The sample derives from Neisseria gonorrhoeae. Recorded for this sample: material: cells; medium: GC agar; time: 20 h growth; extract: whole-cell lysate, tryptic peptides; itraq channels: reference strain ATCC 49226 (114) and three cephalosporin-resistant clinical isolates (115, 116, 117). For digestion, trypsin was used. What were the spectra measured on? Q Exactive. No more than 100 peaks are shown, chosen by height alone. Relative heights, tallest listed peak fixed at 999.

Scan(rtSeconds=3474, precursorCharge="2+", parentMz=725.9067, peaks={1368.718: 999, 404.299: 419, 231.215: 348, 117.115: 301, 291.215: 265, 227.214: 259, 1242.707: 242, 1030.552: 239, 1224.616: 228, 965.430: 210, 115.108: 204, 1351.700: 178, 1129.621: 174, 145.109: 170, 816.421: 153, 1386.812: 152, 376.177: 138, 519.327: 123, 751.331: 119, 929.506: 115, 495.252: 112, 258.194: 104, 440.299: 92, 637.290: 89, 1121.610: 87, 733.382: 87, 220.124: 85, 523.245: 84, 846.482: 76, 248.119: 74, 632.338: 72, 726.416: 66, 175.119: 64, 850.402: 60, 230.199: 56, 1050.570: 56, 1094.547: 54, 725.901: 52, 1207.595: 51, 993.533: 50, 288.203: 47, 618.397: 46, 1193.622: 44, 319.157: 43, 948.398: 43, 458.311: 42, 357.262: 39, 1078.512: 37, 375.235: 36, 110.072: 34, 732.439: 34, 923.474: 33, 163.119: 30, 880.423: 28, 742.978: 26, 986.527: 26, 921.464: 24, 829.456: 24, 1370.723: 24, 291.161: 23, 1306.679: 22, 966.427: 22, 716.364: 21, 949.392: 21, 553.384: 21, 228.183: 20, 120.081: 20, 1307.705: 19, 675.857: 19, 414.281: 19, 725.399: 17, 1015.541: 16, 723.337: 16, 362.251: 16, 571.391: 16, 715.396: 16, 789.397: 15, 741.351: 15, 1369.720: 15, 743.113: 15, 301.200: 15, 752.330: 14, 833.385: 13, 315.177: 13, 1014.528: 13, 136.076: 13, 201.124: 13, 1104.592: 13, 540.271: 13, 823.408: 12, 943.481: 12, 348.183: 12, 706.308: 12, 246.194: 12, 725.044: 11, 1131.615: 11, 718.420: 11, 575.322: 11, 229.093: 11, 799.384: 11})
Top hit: [+144.1021]-LVTLM[+15.9949]TGAESIR
Match probability: 90%
Modifications: an iTRAQ 4-plex tag on the N-terminus and oxidation on M5 | Formula: C59[13C]3H111N16[15N]O20S | Bonds covered: 10 of 11 | Neutral mass: 1449.799 Da
Peak annotations: 117.115 = tag reporter; 1030.552 = y10-CH4SO; 115.108 = tag reporter; 1129.621 = y11-CH4SO; 145.109 = intact tag; 816.421 = y8-CH4SO; 929.506 = y9-CH4SO; 258.194 = b1; 440.299 = b3-H2O; 733.382 = y7; 632.338 = y6; 175.119 = y1; 230.199 = a1; 1094.547 = y10; 288.203 = y2; 1193.622 = y11; 458.311 = b3; 357.262 = b2; 375.235 = y3; 880.423 = y8; 716.364 = y7-NH3; 553.384 = b4-H2O; 571.391 = b4; 718.420 = b5; 575.322 = y5